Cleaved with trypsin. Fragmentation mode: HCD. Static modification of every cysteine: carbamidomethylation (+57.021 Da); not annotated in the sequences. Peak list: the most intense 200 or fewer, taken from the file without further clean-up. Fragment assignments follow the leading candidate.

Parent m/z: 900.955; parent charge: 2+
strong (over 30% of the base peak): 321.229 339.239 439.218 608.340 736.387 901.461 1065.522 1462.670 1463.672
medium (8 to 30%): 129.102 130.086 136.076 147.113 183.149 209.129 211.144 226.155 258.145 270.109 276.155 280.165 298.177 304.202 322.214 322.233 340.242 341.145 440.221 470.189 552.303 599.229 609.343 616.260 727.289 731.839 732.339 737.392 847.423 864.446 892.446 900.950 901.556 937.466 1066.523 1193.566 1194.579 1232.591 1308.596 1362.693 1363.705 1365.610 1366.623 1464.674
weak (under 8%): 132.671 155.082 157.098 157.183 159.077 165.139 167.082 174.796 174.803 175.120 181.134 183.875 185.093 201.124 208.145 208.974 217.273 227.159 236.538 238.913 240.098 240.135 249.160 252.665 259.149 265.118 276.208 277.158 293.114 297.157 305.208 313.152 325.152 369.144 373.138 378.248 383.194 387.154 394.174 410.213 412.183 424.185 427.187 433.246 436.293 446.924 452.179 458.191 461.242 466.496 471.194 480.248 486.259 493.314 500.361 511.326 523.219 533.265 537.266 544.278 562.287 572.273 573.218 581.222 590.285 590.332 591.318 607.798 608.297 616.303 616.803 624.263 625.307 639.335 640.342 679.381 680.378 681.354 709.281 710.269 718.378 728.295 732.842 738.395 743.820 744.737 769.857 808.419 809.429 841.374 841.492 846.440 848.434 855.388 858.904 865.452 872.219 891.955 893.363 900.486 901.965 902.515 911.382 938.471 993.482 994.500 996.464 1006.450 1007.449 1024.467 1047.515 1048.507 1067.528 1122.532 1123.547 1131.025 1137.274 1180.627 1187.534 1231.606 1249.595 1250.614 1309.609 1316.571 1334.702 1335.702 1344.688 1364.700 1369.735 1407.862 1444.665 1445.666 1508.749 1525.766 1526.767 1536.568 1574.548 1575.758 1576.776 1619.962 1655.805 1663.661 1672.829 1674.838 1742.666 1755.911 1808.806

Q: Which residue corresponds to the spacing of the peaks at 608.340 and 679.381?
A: Between the peaks lies a gap of 71.041, matching alanine (A), for which the residue mass is 71.037.

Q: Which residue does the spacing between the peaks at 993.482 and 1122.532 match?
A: The separation is 129.050, consistent with glutamate (E) at residue mass 129.043.

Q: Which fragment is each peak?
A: y1 147.113 | y2 276.155 | y3 439.218 | y4 552.303 | y5 639.335 | y6 736.387 | y7 864.446 | y8 993.482 | y9 1122.532 | y10 1193.566 | y11 1308.596 | y12 1365.610 | y13 1462.670 | y13++ 731.839 | y14 1575.758 | b2 226.155 | b3 339.239 | b4 436.293 | b5 493.314 | b6 608.340 | b7 679.381 | b8 808.419 | b9 937.466 | b10 1065.522 | b10++ 533.265 | b12 1249.595 | b12++ 625.307 | b13 1362.693 | b14 1525.766 | y1-H2O 129.102 | y1-NH3 130.086 | y2-H2O 258.145 | y6-H2O 718.378 | y7-H2O 846.440 | y7-NH3 847.423 | y13-H2O 1444.665 | b2-H2O 208.145 | b2-NH3 209.129 | b3-H2O 321.229 | b3-NH3 322.214 | b6-H2O 590.332 | b6-NH3 591.318 | b10-H2O 1047.515 | b12-H2O 1231.606 | b12-NH3 1232.591 | b12-H2O++ 616.303 | b13-H2O 1344.688 | a13 1334.702 | parent-H2O++ 891.955 | parent-NH3++ 892.446 | parent++ 900.950 | internal-PG 155.082 | internal-PS-CO 157.098 | internal-PS-H2O 167.082 | internal-PL-CO 183.149 | internal-PS 185.093 | internal-SL 201.124 | internal-PL 211.144 | internal-YE-CO 265.118 | internal-PGN[Deamidated] 270.109 | internal-PSL-H2O 280.165 | internal-YE 293.114 | internal-PSL 298.177 | internal-QPS 313.152 | internal-PGN[Deamidated]A 341.145 | internal-EEQ-H2O 369.144 | internal-GN[Deamidated]AE 373.138 | internal-LPGN[Deamidated] 383.194 | internal-EEQ 387.154 | internal-AEEQ 458.191 | internal-PSLY 461.242 | internal-PGN[Deamidated]AE 470.189 | internal-PLPGN[Deamidated] 480.248 | internal-PSLYE 590.285 | internal-PGN[Deamidated]AEE 599.229 | immonium Y 136.076 | b2 isotope 227.159 | y2-H2O isotope 259.149 | y2 isotope 277.158 | b3-H2O isotope 322.233 | b3 isotope 340.242 | y3 isotope 440.221 | internal-PGN[Deamidated]AE isotope 471.194 | b6 isotope 609.343 | b12-H2O++ isotope 616.803 | y5 isotope 640.342 | b7 isotope 680.378 | y13++ isotope 732.339 | y13++ 2nd isotope 732.842 | y6 isotope 737.392 | y6 2nd isotope 738.395 | b8 isotope 809.429 | y7-NH3 isotope 848.434 | y7 isotope 865.452 | b9 isotope 938.471 | b10 isotope 1066.523 | b10 2nd isotope 1067.528 | y10 isotope 1194.579 | y11 isotope 1309.609 | a13 isotope 1335.702 | b13 isotope 1363.705 | b13 2nd isotope 1364.700 | y12 isotope 1366.623 | y13-H2O isotope 1445.666 | y13 isotope 1463.672 | y13 2nd isotope 1464.674 | b14 isotope 1526.767

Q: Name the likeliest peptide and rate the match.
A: KPLPGN[Deamidated]AEEQPSLYEK
ID confidence: very strong